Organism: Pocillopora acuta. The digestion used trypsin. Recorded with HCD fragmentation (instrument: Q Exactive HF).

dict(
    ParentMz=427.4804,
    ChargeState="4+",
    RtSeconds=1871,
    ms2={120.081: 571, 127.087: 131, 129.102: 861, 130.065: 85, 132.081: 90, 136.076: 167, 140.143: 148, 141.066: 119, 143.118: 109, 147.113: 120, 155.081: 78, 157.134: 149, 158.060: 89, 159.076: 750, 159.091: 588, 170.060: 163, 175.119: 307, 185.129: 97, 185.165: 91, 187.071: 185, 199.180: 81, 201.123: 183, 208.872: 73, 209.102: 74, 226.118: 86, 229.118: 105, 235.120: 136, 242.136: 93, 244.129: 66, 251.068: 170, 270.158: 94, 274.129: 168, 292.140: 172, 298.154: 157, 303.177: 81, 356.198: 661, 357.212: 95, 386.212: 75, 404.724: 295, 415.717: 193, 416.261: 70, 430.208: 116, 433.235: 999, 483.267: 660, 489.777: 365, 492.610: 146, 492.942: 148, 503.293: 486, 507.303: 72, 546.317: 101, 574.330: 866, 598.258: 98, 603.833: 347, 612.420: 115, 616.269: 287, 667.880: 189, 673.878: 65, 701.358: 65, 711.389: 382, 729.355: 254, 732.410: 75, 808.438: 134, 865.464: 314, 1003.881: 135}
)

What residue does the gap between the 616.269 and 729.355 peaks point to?
That is a gap of 113.086, so it matches leucine or isoleucine (L/I) (residue mass 113.084).

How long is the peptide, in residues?
Residue count: 15.

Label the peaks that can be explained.
175.119 [y(1) +R], 303.177 [y(2) +Q], 416.261 [y(3) +L], 503.293 [y(4) +S], 574.330 [y(5) +A], 711.389 [y(6) +H], 356.198 [y(6)++], 808.438 [y(7) +P], 404.724 [y(7)++], 865.464 [y(8) +G], 433.235 [y(8)++], 489.777 [y(9)++ +I], 546.317 [y(10)++ +L], 603.833 [y(11)++ +D], 667.880 [y(12)++ +K], 187.071 [b(2) +DA], 616.269 [b(5) +WKD], 729.355 [b(6) +L], 598.258 [b(5)-H2O], 159.076 [a(2)], 701.358 [a(6)], 127.087 [GP-CO internal], 155.081 [GP internal], 201.123 [SL internal], 209.102 [HA internal], 229.118 [DL internal], 235.120 [PH internal], 244.129 [KD internal], 292.140 [GPH internal], 357.212 [KDL internal], 430.208 [WKD internal], 159.091 [immonium W]

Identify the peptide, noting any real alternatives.
  DAWKDLIGPHASLQR	99%

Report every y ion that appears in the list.
y1, y2, y3, y4, y5, y6, y7, y8, y9, y10, y11 and y12.

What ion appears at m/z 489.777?
For m/z 489.777, the assignment is y(9)++: the last 9 residues (IGPHASLQR), charge 2+.